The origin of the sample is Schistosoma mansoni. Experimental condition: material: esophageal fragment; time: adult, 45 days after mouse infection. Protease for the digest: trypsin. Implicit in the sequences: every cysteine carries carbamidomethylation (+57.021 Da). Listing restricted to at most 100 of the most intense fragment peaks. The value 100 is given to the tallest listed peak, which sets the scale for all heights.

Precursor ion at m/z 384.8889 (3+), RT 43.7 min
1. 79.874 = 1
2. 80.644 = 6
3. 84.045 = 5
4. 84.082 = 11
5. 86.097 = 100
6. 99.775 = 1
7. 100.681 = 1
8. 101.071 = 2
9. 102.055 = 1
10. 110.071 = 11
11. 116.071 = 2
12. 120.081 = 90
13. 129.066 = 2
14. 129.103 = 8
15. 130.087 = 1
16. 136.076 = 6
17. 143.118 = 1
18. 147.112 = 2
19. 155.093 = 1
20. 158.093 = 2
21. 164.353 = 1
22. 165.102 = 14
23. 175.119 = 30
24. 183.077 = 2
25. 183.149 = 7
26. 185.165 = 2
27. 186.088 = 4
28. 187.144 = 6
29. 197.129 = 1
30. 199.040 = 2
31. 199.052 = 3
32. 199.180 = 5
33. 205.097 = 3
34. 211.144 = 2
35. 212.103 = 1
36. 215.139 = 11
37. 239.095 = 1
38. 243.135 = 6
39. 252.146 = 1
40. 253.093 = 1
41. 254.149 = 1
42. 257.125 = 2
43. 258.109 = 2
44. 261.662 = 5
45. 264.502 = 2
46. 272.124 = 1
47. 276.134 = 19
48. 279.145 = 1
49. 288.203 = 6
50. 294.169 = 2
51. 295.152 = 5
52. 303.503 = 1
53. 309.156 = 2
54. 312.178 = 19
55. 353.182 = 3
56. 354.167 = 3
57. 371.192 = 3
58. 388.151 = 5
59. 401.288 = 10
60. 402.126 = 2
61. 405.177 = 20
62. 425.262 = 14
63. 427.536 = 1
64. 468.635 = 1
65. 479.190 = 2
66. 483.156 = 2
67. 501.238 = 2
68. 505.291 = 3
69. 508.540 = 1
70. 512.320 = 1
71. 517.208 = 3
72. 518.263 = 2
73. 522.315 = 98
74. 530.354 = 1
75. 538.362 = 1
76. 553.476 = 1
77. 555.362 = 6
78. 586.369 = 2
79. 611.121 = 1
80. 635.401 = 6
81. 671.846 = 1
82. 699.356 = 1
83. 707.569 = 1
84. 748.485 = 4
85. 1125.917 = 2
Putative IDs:
1. FQELIPIHR [near certain, 99%]
Mods: none
Calculated monoisotopic mass: 1151.6451 Da
Protein match: 5-demethoxyubiquinone hydroxylase, mitochondrial (G4VRU9)
Protein's organism: Schistosoma mansoni
Neutral mass: 1151.645 Da
Residues the ladder does not order: F1-Q2
Explained peaks:
175.119  y1
312.178  y2
425.262  y3
522.315  y4
261.662  y4(2+)
635.401  y5
748.485  y6
276.134  b2
405.177  b3
518.263  b4
158.093  y1-NH3
294.169  y2-H2O
295.152  y2-NH3
505.291  y4-NH3
388.151  b3-NH3
501.238  b4-NH3
183.149  internal IP-CO
211.144  internal IP
215.139  internal EL-CO
243.135  internal EL
258.109  internal QE
353.182  internal QEL-H2O
371.192  internal QEL
84.045  immonium E-H2O
86.097  immonium L/I
101.071  immonium Q
102.055  immonium E
110.071  immonium H
120.081  immonium F